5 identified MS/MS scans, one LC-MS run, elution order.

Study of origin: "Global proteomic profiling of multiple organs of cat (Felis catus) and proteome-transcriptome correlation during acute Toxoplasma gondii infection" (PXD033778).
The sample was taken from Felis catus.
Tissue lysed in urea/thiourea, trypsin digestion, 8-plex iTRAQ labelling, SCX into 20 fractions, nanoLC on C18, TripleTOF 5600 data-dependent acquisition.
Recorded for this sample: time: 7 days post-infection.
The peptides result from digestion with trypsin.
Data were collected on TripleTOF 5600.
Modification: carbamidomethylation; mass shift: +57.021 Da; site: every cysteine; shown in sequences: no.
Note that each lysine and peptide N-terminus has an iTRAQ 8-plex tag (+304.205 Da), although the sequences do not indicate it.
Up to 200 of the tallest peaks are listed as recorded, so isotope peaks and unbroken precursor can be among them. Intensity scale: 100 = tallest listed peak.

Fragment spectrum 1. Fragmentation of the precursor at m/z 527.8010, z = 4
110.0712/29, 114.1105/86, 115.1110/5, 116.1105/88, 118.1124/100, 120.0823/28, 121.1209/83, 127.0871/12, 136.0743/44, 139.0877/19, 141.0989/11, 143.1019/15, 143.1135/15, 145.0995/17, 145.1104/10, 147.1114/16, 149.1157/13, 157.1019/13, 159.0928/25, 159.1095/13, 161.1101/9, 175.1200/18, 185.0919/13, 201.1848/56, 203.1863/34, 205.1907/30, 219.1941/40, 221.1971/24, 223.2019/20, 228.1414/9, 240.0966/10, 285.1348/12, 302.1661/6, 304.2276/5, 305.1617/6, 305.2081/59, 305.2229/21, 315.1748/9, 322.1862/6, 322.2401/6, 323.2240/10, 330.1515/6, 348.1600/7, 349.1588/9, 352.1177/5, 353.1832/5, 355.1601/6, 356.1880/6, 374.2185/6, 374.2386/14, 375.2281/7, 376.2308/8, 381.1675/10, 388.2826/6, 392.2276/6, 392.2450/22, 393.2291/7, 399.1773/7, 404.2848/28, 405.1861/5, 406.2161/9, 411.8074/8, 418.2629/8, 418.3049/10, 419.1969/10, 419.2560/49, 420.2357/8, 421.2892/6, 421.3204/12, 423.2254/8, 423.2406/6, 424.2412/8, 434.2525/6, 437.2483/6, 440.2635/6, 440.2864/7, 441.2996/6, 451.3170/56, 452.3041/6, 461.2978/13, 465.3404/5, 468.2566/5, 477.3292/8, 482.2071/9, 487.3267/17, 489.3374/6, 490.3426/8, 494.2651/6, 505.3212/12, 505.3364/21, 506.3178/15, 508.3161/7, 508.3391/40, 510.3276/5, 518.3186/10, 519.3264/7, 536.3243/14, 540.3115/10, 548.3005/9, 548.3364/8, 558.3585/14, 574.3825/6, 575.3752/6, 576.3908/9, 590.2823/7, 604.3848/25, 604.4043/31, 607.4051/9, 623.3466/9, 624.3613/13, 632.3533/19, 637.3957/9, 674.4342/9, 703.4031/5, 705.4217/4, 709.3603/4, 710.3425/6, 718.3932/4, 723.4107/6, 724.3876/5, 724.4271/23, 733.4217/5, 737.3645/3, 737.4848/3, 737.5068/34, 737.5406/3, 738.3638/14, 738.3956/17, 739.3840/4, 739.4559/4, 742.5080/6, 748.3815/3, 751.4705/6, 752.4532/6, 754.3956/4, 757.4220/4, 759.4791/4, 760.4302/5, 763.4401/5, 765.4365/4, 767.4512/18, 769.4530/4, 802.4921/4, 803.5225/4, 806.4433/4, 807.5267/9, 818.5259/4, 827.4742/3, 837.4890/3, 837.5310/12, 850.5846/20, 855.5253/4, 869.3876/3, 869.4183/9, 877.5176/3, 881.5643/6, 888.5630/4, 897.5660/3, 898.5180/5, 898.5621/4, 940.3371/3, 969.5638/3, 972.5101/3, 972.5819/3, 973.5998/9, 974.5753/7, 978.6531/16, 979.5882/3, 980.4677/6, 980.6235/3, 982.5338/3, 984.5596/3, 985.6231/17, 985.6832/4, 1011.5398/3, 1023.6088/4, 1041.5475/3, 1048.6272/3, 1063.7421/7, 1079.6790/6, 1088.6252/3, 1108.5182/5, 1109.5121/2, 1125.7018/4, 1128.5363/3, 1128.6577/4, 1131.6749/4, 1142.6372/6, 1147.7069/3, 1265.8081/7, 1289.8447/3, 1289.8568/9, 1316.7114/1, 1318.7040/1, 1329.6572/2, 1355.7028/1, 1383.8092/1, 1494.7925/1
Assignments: 451.3170 = y1, 637.3957 = y2, 724.4271 = y3, 974.5753 = y5, 423.2406 = y11++++, 419.2560 = b1, 518.3186 = b2, 703.4031 = parent+++, 110.0712 = immonium H, 159.0928 = immonium W, 114.1105 = tag reporter, 115.1110 = tag reporter, 116.1105 = tag reporter, 118.1124 = tag reporter, 121.1209 = tag reporter, 519.3264 = b2 13C
Possible peptides: {"NVNIQNFHISWK": 0.90}
Modified residues: only the fixed ones
Formula: C83[13C]14H150N26[15N]2O24
Error: -1.9 ppm
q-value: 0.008
From protein: Actinin alpha 1 (ACTN1, A0ABI8ADT8)

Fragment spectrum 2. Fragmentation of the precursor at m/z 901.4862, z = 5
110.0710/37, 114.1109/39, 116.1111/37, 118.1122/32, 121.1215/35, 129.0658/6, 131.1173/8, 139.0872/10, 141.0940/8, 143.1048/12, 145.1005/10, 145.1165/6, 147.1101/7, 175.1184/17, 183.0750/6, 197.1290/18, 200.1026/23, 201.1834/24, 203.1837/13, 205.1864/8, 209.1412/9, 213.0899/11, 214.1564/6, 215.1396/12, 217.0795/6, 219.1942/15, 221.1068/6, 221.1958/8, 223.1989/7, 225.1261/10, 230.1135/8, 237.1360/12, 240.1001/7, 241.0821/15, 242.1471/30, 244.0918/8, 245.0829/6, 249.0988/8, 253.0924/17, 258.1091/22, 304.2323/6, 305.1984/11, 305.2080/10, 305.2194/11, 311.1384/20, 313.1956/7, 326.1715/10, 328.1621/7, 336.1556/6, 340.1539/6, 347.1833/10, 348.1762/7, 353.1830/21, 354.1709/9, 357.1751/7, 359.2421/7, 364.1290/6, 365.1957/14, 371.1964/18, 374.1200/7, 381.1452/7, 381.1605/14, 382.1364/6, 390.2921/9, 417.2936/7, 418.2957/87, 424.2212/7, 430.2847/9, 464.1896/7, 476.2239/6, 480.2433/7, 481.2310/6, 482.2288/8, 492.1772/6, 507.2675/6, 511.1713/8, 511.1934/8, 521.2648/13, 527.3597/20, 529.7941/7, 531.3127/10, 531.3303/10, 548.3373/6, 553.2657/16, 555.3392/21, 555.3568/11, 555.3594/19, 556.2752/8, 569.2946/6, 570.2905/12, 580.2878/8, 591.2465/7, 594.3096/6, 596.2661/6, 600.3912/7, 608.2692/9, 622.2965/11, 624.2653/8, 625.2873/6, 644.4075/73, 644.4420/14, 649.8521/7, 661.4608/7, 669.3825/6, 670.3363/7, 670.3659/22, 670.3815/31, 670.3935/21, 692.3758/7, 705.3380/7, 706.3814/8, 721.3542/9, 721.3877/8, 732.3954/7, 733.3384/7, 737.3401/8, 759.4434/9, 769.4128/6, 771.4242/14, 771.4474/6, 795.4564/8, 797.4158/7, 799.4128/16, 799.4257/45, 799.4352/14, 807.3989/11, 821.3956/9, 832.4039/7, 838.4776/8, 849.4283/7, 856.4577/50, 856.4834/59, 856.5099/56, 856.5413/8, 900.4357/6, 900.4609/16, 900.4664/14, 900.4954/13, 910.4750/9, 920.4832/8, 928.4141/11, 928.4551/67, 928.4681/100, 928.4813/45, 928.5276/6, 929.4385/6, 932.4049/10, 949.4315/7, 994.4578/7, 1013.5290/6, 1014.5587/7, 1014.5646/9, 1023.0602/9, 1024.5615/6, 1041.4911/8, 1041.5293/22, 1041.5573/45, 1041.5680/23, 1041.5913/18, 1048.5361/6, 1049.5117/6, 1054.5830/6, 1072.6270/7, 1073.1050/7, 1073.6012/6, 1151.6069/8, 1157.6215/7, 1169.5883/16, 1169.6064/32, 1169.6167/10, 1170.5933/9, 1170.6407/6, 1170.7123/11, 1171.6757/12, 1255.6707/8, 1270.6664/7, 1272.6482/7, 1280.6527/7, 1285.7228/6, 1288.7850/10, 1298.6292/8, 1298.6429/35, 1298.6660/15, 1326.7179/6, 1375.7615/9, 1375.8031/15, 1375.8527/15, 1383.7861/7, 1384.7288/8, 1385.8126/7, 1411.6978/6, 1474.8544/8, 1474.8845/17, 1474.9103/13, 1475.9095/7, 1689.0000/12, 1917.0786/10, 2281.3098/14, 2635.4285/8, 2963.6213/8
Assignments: 175.1184 = y1, 359.2421 = y3, 430.2847 = y4, 531.3303 = y5, 644.4075 = y6, 759.4434 = y7, 856.4834 = y8, 1288.7850 = y9, 1375.8031 = y10, 1474.8845 = y11, 795.4564 = y12++, 1689.0000 = y13, 1917.0786 = y15, 1023.0602 = y16++, 1072.6270 = y17++, 2281.3098 = y18, 1326.7179 = y21++, 418.2957 = b1, 555.3568 = b2, 670.3815 = b3, 799.4257 = b4, 928.4681 = b5, 1041.5573 = b6, 1169.6064 = b7, 1298.6429 = b8, 706.3814 = b9++, 838.4776 = y8-H2O, 1014.5646 = y16-NH3++, 2635.4285 = y21-NH3, 910.4750 = b5-H2O, 1151.6069 = b7-H2O, 1280.6527 = b8-H2O, 797.4158 = b11-NH3++, 527.3597 = a2, 771.4242 = a4, 900.4664 = a5, 326.1715 = int(PDL), 328.1621 = int(QAQ), 357.1751 = int(IQD), 374.1200 = int(DEE), 382.1364 = int(HDE), 569.2946 = int(PDLTAA), 110.0710 = immonium H, 114.1109 = tag reporter, 116.1111 = tag reporter, 118.1122 = tag reporter, 121.1215 = tag reporter
Possible peptides: {"LHDEEIQELQAQIQDQHVQIDVDVSKPDLTAALR": 0.99}
Modified residues: only the fixed ones
Formula: C181[13C]14H320N54[15N]2O65
Error: +1.8 ppm
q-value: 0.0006
From protein: Vimentin (VIM, A0ABI7YXG4)

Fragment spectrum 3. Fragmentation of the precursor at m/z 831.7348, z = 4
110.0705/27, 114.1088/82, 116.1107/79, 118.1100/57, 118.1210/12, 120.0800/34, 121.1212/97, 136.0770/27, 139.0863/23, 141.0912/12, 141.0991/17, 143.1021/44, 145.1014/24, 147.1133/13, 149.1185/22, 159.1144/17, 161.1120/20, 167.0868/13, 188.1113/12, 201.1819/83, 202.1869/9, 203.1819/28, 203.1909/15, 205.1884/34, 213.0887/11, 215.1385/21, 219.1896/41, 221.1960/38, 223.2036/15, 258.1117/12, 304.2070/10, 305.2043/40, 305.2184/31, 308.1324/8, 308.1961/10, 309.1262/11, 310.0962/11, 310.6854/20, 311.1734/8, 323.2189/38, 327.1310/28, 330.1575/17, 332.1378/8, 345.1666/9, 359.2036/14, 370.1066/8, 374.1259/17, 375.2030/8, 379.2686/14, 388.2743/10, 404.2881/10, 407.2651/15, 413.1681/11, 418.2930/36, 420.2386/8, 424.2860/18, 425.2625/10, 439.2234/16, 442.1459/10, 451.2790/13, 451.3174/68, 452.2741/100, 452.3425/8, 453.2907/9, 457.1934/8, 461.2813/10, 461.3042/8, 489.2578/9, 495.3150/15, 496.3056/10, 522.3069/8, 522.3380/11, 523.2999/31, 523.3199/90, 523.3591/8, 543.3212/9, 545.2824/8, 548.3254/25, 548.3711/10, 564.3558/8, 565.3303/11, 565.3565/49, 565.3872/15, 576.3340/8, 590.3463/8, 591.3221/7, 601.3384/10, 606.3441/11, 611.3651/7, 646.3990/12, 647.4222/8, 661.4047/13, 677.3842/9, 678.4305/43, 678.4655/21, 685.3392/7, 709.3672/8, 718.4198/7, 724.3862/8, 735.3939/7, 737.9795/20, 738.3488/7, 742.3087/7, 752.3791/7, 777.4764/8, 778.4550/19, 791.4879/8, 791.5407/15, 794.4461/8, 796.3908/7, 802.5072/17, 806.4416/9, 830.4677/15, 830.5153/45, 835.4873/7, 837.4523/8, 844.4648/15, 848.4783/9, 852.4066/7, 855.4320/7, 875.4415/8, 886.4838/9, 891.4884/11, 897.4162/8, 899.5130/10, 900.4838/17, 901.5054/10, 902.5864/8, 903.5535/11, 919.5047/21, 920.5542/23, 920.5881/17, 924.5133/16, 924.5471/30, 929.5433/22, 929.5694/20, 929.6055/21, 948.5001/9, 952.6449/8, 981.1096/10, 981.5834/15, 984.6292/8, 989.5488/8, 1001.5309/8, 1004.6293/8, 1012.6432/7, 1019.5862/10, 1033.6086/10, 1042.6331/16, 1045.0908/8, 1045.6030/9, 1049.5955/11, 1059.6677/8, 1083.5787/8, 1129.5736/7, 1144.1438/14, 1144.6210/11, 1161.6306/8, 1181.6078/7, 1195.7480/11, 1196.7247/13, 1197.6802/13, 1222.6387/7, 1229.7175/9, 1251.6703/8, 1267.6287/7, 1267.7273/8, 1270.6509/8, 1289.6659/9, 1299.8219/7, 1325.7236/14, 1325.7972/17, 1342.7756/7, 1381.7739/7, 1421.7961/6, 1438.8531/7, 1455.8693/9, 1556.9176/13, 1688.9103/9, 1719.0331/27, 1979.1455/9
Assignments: 451.3174 = y1, 565.3565 = y2, 791.5407 = y4, 920.5881 = y5, 452.2741 = b1, 523.3199 = b2, 929.5694 = b6, 737.9795 = b8++, 802.5072 = b9++, 1719.0331 = b10, 924.5471 = b11++, 548.3254 = y2-NH3, 903.5535 = y5-NH3, 794.4461 = y11-H2O++, 1144.1438 = b15-H2O++, 1144.6210 = b15-NH3++, 424.2860 = a1, 495.3150 = a2, 308.1961 = int(PPL), 407.2651 = int(PPLV), 952.6449 = int(PPLVIK), 114.1088 = tag reporter, 116.1107 = tag reporter, 118.1100 = tag reporter, 118.1210 = tag reporter, 121.1212 = tag reporter
Possible peptides: {"FAPPLVIKEDEIQESVEIINK": 0.99}
Modified residues: only the fixed ones
Formula: C131[13C]21H251N34[15N]3O44
Error: -1.7 ppm
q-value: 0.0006
From protein: Ornithine aminotransferase (OAT, A0ABI7WPD1)

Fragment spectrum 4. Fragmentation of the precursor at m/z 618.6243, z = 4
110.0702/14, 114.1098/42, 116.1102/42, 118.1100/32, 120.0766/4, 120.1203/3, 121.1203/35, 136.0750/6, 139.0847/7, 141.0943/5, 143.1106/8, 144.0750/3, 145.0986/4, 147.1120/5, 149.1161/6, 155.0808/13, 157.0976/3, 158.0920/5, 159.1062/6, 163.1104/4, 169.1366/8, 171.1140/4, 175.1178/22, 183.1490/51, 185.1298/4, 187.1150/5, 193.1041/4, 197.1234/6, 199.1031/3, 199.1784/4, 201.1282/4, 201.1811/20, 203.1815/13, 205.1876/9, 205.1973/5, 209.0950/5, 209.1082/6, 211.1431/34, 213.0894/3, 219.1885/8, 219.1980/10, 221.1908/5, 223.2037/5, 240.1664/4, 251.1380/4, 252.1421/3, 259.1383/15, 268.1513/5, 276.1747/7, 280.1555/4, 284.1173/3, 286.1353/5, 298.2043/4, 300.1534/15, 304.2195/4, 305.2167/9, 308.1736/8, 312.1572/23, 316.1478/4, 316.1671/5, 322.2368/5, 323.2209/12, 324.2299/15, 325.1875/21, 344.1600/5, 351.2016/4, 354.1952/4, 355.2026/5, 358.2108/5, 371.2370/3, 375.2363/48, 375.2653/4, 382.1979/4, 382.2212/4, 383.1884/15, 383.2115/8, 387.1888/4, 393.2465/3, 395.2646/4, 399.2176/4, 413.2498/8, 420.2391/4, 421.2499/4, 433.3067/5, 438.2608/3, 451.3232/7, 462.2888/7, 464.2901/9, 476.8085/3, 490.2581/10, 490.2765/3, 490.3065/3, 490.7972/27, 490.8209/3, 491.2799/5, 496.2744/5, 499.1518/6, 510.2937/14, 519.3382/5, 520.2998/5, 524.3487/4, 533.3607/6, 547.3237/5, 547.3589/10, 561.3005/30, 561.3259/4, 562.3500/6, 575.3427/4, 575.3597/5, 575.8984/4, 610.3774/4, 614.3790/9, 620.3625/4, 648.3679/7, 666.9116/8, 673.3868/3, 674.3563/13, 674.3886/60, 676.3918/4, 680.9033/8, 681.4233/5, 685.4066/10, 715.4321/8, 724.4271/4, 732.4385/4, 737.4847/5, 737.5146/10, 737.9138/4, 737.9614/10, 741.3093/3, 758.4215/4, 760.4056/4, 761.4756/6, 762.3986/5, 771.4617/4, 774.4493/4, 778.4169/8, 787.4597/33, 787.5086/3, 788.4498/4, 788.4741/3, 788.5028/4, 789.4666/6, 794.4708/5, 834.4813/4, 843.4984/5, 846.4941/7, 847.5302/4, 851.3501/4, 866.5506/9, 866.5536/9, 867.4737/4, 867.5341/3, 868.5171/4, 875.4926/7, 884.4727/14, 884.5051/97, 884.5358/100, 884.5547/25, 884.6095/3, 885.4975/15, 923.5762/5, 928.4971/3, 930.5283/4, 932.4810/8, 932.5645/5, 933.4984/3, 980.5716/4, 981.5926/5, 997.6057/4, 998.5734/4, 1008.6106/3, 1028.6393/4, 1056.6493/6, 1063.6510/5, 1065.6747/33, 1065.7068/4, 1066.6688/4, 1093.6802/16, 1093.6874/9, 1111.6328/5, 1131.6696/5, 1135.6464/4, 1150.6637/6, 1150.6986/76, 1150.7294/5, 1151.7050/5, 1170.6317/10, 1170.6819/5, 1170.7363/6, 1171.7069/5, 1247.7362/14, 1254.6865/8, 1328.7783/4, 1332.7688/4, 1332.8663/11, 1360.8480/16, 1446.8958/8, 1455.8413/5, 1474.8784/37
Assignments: 175.1178 = y1, 375.2363 = y3, 490.2581 = y4, 561.3005 = y5, 674.3886 = y6, 787.4597 = y7, 884.5051 = y8, 997.6057 = y9, 1111.6328 = y10, 737.5146 = b1, 866.5536 = b2, 923.5762 = b3, 462.2888 = b3++, 490.7972 = b4++, 1093.6802 = b5, 1150.6986 = b6, 1247.7362 = b7, 1360.8480 = b8, 1474.8784 = b9, 794.4708 = b10++, 158.0920 = y1-NH3, 259.1383 = y2-NH3, 358.2108 = y3-NH3, 867.4737 = y8-NH3, 980.5716 = y9-NH3, 490.3065 = y9-H2O++, 547.3237 = y10-H2O++, 680.9033 = y13-H2O++, 834.4813 = b11-NH3++, 614.3790 = parent-NH3++++, 300.1534 = int(LAD), 316.1478 = int(DVT), 324.2299 = int(IPL), 325.1875 = int(PLN), 387.1888 = int(ADVT), 395.2646 = int(PLLA), 510.2937 = int(PLLAD), 114.1098 = tag reporter, 116.1102 = tag reporter, 118.1100 = tag reporter, 120.1203 = tag reporter, 121.1203 = tag reporter, 1151.7050 = b6 13C
Possible peptides: {"KEGGLGPLNIPLLADVTR": 0.99}
Modified residues: only the fixed ones
Formula: C97[13C]14H191N29[15N]2O31
Error: -2.1 ppm
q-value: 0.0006
From protein: Peroxiredoxin-2 (PRDX2, A0ABI8ARQ5)

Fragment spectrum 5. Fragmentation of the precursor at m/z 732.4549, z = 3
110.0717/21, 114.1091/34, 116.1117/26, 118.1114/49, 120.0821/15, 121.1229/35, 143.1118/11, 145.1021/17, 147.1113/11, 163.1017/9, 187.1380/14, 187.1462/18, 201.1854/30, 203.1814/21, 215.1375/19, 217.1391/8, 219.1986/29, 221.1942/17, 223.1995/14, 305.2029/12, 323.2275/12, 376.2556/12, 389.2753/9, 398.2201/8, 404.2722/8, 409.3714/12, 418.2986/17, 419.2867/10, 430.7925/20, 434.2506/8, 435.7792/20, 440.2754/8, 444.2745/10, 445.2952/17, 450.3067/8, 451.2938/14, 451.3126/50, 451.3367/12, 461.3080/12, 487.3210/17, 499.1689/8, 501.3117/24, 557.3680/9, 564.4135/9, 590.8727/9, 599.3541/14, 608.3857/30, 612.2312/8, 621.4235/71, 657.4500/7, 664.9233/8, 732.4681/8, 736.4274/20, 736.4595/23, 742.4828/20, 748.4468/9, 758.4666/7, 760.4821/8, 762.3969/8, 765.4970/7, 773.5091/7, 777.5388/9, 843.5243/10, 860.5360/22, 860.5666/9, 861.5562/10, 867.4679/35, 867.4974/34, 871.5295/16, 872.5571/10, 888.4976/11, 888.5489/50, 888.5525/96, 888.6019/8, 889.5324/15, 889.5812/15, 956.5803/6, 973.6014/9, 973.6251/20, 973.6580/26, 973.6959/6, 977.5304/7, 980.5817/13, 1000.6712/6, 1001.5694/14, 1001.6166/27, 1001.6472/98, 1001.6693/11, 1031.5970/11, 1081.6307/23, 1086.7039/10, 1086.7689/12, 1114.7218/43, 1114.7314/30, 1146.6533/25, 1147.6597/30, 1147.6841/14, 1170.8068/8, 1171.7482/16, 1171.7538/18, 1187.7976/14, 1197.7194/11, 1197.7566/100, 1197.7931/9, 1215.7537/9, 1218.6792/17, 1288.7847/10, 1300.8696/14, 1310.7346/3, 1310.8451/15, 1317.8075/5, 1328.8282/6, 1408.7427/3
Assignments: 451.3126 = y1, 564.4135 = y2, 621.4235 = y3, 736.4595 = y4, 867.4974 = y5, 434.2506 = y5++, 980.5817 = y6, 1081.6307 = y7, 461.3080 = b1, 888.5525 = b5, 1001.6472 = b6, 1114.7218 = b7, 1215.7537 = b8, 608.3857 = b8++, 664.9233 = b9++, 557.3680 = b2-NH3, 742.4828 = b4-H2O, 871.5295 = b5-NH3, 435.7792 = b5-H2O++, 1197.7566 = b8-H2O, 1310.8451 = b9-H2O, 860.5666 = a5, 114.1091 = tag reporter, 116.1117 = tag reporter, 118.1114 = tag reporter, 121.1229 = tag reporter
Possible peptides: {"RIVSQLLTLMDGLK": 0.99}
Modified residues: only the fixed ones
Formula: C84[13C]14H175N25[15N]2O26S
Error: +4.4 ppm
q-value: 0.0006
From protein: Transitional endoplasmic reticulum ATPase (VCP, A0ABI7XMA1)